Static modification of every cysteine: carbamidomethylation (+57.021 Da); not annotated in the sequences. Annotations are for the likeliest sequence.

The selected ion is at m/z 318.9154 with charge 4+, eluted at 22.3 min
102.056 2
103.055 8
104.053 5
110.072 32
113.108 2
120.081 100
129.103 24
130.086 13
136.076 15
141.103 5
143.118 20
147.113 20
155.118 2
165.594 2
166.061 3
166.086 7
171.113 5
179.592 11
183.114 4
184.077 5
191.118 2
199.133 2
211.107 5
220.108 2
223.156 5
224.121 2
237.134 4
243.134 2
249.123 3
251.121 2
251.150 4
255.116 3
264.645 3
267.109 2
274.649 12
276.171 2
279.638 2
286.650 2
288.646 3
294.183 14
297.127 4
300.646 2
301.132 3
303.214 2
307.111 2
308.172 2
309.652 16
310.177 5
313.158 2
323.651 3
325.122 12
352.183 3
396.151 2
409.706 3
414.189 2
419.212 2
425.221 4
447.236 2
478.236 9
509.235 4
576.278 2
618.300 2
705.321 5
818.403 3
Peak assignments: 147.113: y1 +K, 310.177: y2 +Y, 447.236: y3 +H, 224.121: y3++, 576.278: y4 +E, 288.646: y4++, 705.321: y5 +E, 818.403: y6 +L, 409.706: y6++, 478.236: y7++ +H, 352.183: y8+++ +V, 129.103: y1-H2O, 130.086: y1-NH3, 279.638: y4-H2O++, 191.118: a2, 143.118: AV-CO internal, 171.113: AV internal, 223.156: HL-CO internal, 237.134: VH internal, 243.134: LE internal, 251.150: HL internal, 267.109: EH internal, 301.132: HY internal, 308.172: AVH internal, 396.151: EEH internal, 509.235: HLEE internal, 102.056: imm(E), 110.072: imm(H), 120.081: imm(F), 136.076: imm(Y)
First choice: FAVHLEEHYK
Posterior probability: 99%
Error: +2.1 ppm | Intensity explained: 66% | Bonds covered: 8 of 9 | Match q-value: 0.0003 | Observed mass: 1271.632 Da | Order taken from the database: F1-A2

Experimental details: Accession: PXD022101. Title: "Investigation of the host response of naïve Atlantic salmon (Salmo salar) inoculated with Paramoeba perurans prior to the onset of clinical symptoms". In terms of species, the sample is from Salmo salar. Proteolytic enzyme: trypsin. Measured on Q Exactive (HCD).